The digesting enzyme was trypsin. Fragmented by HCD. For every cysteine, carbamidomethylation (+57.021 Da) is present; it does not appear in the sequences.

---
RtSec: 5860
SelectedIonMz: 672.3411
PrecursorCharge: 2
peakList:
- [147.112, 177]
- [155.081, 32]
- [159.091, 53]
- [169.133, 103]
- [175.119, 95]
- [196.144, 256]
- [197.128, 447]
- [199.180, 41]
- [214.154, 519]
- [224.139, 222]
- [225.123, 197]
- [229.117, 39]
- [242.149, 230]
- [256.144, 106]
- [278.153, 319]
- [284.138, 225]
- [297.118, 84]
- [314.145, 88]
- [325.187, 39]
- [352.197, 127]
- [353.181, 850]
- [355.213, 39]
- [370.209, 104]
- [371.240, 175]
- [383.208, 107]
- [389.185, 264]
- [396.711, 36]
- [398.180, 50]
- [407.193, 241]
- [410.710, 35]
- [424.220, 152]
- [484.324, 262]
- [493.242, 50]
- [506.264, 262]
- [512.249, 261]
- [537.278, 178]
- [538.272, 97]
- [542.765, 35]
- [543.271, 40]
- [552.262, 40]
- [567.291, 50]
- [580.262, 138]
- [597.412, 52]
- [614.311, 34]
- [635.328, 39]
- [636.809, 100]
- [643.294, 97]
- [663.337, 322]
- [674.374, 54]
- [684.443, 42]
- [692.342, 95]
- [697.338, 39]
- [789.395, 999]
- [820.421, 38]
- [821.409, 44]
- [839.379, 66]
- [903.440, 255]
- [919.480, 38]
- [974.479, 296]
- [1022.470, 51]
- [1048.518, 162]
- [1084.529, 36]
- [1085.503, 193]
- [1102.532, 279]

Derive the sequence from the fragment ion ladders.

The neutral mass calculated from the precursor m/z 672.3411 and charge 2+ is 1342.668 Da.

The y-ion series, read from the C-terminus, with a start of 19.018 (water plus a proton):
y1 147.112: +128.094 = K
y2 278.153: +131.041 = M
y3 407.193: +129.040 = E
y4 506.264: +99.071 = V
y5 692.342: +186.078 = W
y6 789.395: +97.053 = P
y7 903.440: +114.045 = N
y8 974.479: +71.039 = A
y9 1102.532: +128.053 = Q
Delta (MH+ - last y): 241.14 = tentatively L/I + Q, order unknown

From a start of one proton (1.007), the b ions read from the N-terminal end:
b2 242.149: +241.142 = tentatively L/I + Q, order unknown
b3 370.209: +128.060 = Q

The steps fix [241.142]QANPWVEMK, where a mass stands for residues that they leave open.

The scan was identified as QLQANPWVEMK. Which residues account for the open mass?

241.142 Da is QL, whose residues add up to 241.143.
The peptide's calculated mass is 1342.670 Da.

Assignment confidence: 0.99
Assignments:
ion	m/z
y1	147.112
W immonium	159.091
a2	214.154
b2-H2O	224.139
b2-NH3	225.123
internal VE	229.117
b2	242.149
internal PW-CO	256.144
y2	278.153
internal PW	284.138
internal QAN	314.145
b3-H2O	352.197
b3-NH3	353.181
b3	370.209
internal PWV	383.208
y3-H2O	389.185
internal NPW	398.180
y3	407.193
b4-NH3	424.220
y4	506.264
internal PWVE	512.249
b5-H2O	537.278
y9-H2O²⁺	542.765
y9-H2O²⁺ isotope	543.271
internal PWVEM	643.294
precursor-H2O²⁺	663.337
y5	692.342
y6	789.395
y7	903.440
b8-H2O	919.480
y8	974.479
b9-H2O	1048.518
y9-H2O	1084.529
y9-NH3	1085.503
y9	1102.532